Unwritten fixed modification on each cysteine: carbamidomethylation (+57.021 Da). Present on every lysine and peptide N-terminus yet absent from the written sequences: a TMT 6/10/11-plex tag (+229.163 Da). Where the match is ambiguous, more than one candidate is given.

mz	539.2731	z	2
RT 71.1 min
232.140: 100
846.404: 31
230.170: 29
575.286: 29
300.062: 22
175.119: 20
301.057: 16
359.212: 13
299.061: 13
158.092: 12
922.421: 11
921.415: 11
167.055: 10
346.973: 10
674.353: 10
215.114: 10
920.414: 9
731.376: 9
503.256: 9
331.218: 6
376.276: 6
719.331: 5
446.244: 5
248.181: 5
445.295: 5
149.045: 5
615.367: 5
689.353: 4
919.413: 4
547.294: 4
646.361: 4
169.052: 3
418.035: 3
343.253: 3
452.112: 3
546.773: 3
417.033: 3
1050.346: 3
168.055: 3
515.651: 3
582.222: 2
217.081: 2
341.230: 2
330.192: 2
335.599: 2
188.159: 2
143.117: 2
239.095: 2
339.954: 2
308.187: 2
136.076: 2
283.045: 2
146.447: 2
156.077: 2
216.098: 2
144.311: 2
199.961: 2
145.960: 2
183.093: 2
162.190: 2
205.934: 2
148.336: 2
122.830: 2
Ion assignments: y1+ = 175.119; y2+ = 232.140; y5+ = 503.256; y7+ = 719.331; b1+ = 359.212; b2+ = 446.244; b3+ = 575.286; b4+ = 674.353; b5+ = 731.376; b6+ = 846.404; y1-NH3+ = 158.092; y2-NH3+ = 215.114; a1+ = 331.218; a3+ = 547.294; a4+ = 646.361; internal SE = 217.081; whole tag = 230.170
Candidate peptides:
  ESEVGDGR: confident
Formula: C40[13C]4H73N12[15N]O18
Share of listed intensity explained: 59%
Bond coverage: 7 of 7
Precursor neutral mass: 1076.532 Da

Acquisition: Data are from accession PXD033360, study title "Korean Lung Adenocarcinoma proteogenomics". organism=Homo sapiens. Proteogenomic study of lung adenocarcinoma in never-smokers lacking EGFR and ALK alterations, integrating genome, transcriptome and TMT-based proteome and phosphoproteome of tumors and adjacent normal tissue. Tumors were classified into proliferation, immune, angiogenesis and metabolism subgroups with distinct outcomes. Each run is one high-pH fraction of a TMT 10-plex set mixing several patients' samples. Proteins were digested with trypsin. Which instrument and fragmentation? Q Exactive and HCD.